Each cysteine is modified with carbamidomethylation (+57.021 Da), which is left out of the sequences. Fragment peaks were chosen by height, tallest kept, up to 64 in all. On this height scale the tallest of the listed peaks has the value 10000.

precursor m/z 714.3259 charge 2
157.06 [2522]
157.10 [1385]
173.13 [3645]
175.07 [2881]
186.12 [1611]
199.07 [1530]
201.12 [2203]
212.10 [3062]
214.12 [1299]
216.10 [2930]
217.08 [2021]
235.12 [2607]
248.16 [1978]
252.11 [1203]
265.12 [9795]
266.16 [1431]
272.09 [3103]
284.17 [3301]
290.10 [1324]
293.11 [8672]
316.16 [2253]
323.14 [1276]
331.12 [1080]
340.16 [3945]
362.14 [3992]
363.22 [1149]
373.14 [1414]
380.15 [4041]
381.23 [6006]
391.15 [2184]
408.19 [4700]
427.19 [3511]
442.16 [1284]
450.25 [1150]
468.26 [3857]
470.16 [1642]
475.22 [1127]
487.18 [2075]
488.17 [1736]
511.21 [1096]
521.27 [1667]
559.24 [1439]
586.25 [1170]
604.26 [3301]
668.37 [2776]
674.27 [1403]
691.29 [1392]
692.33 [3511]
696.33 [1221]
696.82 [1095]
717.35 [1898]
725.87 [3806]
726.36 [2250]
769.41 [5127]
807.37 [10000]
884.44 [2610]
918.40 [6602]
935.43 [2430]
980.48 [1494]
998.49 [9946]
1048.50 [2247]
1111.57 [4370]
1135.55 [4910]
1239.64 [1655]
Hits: {"YESLQDGNICTK": "90%"}
Theoretical neutral mass: 1426.6398 Da | Error: -1.8 ppm | Bonds covered: 8 of 11 | Residues whose order the peaks leave open: Y1-E2, G7-N8, T11-K12
What each peak is: 248.16: y2 | 265.12: a2 | 293.11: b2 | 362.14: b3-H2O | 380.15: b3 | 408.19: y3 | 475.22: b4-H2O | 521.27: y4 | 604.26: b5-NH3 | 692.33: y6 | 807.37: y7 | 918.40: y8-NH3 | 935.43: y8 | 1048.50: y9 | 1135.55: y10
Probable second peptide in the scan: SSDTNVSPNQINDTTVSPHK (3+), giving 175.07: b2 | 284.17: y2 | 290.10: b3 | 381.23: y3 | 468.26: y4 | 668.37: y6 | 691.29: b7 | 884.44: y8 | 998.49: y9 | 1111.57: y10 | 1239.64: y11

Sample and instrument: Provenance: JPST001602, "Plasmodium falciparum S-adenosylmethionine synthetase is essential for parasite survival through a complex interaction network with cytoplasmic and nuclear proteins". Digestion: trypsin. Fragmentation used: HCD.